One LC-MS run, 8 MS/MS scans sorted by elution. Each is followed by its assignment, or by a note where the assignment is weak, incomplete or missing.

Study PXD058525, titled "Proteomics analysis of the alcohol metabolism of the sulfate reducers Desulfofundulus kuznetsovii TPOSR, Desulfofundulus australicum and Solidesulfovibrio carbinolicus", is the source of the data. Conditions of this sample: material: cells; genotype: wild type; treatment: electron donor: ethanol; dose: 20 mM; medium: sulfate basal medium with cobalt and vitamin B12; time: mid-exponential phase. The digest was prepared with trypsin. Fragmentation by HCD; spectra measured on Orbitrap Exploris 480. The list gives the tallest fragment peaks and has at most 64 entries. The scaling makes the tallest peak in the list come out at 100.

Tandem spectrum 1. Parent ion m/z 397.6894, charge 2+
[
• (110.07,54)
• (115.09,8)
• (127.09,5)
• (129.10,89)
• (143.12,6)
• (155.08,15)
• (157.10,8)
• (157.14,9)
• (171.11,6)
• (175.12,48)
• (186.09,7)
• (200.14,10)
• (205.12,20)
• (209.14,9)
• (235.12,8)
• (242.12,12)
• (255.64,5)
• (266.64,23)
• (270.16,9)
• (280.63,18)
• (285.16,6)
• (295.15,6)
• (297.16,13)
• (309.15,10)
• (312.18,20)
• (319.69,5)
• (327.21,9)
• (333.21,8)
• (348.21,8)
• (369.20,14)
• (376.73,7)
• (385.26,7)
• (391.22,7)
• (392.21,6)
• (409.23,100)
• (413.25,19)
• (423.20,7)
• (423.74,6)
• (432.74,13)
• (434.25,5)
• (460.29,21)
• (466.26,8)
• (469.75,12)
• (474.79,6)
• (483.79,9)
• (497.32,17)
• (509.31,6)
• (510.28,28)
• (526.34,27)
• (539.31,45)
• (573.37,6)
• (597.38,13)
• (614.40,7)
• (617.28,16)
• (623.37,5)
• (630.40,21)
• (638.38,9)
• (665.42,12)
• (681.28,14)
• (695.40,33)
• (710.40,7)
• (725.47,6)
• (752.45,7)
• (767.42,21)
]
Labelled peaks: y1 175.12, y7 681.28, b2 171.11, y7-CH4SO 617.28, a2 143.12, a3 200.14
Likeliest peptide: LGGM[+15.9949]GMGR - low; or LGGMGM[+15.9949]GR - very low
Localization is not certain.
Likely also present: HVEGHGLSVVR/3 at m/z 397.22, with b4 423.20, y4 460.29, y5 573.37, y6 630.40

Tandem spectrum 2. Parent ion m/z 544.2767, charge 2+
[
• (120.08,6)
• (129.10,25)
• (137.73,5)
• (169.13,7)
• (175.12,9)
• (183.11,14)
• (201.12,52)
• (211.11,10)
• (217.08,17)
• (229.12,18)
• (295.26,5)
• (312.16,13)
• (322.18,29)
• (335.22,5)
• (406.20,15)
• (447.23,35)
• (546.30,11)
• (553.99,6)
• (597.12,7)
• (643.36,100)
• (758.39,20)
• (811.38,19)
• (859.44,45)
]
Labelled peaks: y1 175.12, y4 447.23, y5 546.30, y6 643.36, y6^2 322.18, y7 758.39, y8 859.44, b2 229.12, b2-H2O 211.11, b3-H2O 312.16, a2 201.12, internal-TD 217.08
Likeliest peptide: EVTDPVSGQR - high

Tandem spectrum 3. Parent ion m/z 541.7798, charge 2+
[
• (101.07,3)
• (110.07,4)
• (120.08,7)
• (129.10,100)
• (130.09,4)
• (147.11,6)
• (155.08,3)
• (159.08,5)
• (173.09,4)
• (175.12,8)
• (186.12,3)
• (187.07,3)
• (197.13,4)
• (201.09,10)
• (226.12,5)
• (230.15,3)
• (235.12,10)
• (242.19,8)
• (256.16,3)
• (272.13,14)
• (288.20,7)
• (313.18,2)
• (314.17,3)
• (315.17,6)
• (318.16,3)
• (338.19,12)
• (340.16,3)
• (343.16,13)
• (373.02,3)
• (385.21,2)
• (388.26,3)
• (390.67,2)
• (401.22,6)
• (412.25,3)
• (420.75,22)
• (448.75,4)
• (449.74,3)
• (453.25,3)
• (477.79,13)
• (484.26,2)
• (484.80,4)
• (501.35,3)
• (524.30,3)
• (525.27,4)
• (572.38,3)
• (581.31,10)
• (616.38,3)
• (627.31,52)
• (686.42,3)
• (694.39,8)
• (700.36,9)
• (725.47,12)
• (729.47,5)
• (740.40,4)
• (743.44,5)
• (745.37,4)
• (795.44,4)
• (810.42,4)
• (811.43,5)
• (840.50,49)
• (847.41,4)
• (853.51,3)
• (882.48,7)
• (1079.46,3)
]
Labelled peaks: y1 175.12, y3 401.22, y5 627.31, y6 740.40, y7 811.43, y8 882.48, b2 201.09, b3 272.13, b4 343.16, a2 173.09, a4 315.17, internal-EAAI 385.21
Likeliest peptide: AEAAIPEPER - high

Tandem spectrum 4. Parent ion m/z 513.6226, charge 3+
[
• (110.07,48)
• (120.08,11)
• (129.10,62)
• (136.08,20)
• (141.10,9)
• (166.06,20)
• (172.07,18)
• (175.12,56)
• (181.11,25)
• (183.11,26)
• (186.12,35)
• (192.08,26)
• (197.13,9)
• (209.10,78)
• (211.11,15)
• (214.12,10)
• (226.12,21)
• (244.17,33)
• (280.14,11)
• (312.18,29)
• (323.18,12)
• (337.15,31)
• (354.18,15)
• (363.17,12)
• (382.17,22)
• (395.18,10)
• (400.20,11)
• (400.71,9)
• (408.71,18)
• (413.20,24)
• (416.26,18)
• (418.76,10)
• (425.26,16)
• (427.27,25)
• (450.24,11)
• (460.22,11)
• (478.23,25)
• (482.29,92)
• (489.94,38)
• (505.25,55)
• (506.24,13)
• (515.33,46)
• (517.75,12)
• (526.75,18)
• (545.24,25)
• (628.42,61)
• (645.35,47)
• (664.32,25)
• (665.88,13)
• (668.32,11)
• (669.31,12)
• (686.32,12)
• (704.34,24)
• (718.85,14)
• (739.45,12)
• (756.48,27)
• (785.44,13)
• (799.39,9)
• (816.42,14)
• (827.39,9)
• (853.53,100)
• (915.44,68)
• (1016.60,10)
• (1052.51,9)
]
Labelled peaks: y1 175.12, y3 416.26, y4 515.33, y5 628.42, y6 756.48, y7 853.53, y7^2 427.27, y8 1016.60, y11^2 665.88, y12^3 489.94, b2 209.10, b3 280.14, b6 686.32, y6-NH3 739.45, y7-NH3^2 418.76, b5-H2O 505.25, b5-NH3 506.24, b6-H2O 668.32, b6-NH3 669.31, a2 181.11, internal-PQ 226.12, internal-ADKY 478.23, imm H 110.07, imm Y 136.08
Likeliest peptide: AHADKYPQLVQLR - high

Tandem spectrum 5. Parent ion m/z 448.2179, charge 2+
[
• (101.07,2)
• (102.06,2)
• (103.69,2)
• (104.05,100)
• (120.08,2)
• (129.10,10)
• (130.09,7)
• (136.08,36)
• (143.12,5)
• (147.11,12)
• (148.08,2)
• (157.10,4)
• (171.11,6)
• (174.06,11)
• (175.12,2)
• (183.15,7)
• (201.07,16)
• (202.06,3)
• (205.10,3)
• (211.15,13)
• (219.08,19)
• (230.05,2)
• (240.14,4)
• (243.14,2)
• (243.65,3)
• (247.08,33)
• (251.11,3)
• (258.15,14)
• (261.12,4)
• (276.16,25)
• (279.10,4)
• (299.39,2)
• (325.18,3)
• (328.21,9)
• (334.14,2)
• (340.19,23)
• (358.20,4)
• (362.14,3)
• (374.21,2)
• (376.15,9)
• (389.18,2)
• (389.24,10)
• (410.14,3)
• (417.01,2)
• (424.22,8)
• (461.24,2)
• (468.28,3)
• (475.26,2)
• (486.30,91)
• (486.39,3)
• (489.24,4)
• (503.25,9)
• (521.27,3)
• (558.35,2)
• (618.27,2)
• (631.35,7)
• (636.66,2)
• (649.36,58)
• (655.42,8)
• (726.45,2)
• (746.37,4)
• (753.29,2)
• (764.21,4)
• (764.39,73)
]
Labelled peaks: y1 147.11, y2 276.16, y3 389.24, y4 486.30, y4^2 243.65, y5 649.36, y5^2 325.18, y6 764.39, b2 247.08, b3 410.14, y1-H2O 129.10, y1-NH3 130.09, y2-H2O 258.15, y4-H2O 468.28, y5-H2O 631.35, y6-H2O 746.37, a2 219.08, internal-PL-CO 183.15, internal-PL 211.15, internal-LE 243.14, internal-DY-CO 251.11, internal-YP 261.12, internal-DY 279.10, internal-PLE 340.19, internal-YPL 374.21, internal-DYP 376.15, internal-DYPL 489.24, internal-YPLE 503.25, imm E 102.06, imm M 104.05, imm Y 136.08
Likeliest peptide: MDYPLEK - high

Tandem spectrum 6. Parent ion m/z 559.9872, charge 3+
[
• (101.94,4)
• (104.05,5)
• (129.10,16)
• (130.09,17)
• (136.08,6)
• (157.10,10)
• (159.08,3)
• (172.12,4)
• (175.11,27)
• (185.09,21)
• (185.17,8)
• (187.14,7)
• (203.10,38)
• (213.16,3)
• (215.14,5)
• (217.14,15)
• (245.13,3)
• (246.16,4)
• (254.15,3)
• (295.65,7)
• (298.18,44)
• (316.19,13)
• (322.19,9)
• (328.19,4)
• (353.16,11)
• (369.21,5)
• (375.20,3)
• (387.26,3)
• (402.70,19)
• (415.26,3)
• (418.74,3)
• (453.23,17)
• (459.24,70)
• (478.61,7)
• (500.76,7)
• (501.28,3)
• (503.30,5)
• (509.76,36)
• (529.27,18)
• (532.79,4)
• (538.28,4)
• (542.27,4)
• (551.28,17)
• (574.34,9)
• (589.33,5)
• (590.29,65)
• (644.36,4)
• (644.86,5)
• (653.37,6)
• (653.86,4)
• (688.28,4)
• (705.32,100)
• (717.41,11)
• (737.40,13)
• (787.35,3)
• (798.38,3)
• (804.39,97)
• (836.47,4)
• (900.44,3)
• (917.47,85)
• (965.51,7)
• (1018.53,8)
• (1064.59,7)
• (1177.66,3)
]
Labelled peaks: y2 246.16, y3 375.20, y4 503.30, y5 574.34, y6 737.40, y6^2 369.21, y7 836.47, y7^2 418.74, y8 965.51, y9 1064.59, y9^2 532.79, y10 1177.66, y10^2 589.33, y11^2 653.37, y12^2 717.41, y12^3 478.61, b2 245.13, b4 501.28, y11-H2O^2 644.36, y11-NH3^2 644.86, a2 217.14, imm M 104.05, imm Y 136.08
Likeliest peptide: MIKQIVEVYAKEAR - fairly high
Likely also present: TTLVDHMFR/2 at m/z 560.29, with b2 203.10, b3 316.19, y2 322.19, b4 415.26, y3 453.23, y4 590.29, y5 705.32, b7 798.38, y6 804.39, y7 917.47

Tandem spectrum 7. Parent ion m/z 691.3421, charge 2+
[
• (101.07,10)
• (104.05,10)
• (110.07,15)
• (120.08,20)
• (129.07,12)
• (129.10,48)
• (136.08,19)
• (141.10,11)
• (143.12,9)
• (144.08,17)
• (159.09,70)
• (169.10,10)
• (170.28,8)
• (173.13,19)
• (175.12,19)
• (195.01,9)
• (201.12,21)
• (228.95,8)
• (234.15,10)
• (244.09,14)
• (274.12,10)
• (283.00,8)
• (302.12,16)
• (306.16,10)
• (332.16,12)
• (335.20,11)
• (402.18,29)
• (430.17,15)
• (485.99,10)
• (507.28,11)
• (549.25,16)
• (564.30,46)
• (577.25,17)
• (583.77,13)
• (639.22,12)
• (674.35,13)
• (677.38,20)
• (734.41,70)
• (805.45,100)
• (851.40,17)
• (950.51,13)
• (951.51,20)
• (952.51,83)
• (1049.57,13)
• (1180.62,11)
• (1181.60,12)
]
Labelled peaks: y2 234.15, y3 335.20, y5 507.28, y6 564.30, y7 677.38, y8 734.41, y9 805.45, y10 952.51, b2 129.07, b3 244.09, b4 430.17, b5 577.25, y1-H2O 129.10, a2 101.07, a4 402.18, a5 549.25, internal-DW-CO 274.12, internal-DW 302.12, imm F 120.08, imm W 159.09
Likeliest peptide: GADWFAGIGTATSK - high

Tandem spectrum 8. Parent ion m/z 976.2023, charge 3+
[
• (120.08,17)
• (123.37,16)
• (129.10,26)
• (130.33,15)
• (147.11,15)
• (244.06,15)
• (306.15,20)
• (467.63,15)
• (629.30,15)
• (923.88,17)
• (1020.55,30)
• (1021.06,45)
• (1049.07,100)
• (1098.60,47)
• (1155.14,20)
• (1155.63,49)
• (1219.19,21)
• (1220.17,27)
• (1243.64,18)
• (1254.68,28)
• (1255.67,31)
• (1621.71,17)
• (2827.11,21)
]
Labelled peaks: y11 1254.68, y19^2 1020.55, y20^2 1049.07, y21^2 1098.60, y22^2 1155.14, y23^2 1219.19, b3 306.15, imm F 120.08, y11 13C 1255.67
Likeliest peptide: TGFLAQLVGPTGFVLGNEPSPDRLATLR - fairly high